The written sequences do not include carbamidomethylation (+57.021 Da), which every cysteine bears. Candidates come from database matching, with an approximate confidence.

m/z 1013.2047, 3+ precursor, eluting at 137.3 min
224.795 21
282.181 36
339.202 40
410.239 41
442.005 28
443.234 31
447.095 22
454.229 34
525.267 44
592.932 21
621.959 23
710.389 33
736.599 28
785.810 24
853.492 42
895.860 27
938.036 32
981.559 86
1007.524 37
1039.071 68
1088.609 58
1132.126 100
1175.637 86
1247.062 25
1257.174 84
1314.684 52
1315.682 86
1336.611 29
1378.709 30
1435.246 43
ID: APLQDYSSVDSGLGEEVVILRVPGLPGNR
Assignment confidence: 0.90
Other contenders: none
Mods: none; Monoisotopic mass: 3036.5880 Da; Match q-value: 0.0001; Protein match: Zgc:152830 (zgc:152830, A0A671U9K6); Order taken from the database: A1-P2, G12-V22, P23-L25, P26-R29
Labelled peaks: b3 (282.181) | int. PLQ (339.202) | b4 (410.239) | y4 (443.234) | int. PLQD (454.229) | b5 (525.267) | y7 (710.389) | y18^2 (938.036) | y19^2 (981.559) | precursor-NH3^3 (1007.524) | y20^2 (1039.071) | y21^2 (1088.609) | y22^2 (1132.126) | y23^2 (1175.637) | y24^2 (1257.174) | y25^2 (1314.684) | y26^2 (1378.709) | y27^2 (1435.246)

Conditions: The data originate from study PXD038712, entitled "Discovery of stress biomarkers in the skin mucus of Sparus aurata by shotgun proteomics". The biological source of the sample is Sparus aurata. Conditions of this sample: material: skin mucus; treatment: hypoxia. Proteolytic enzyme: trypsin. Acquired on Q Exactive.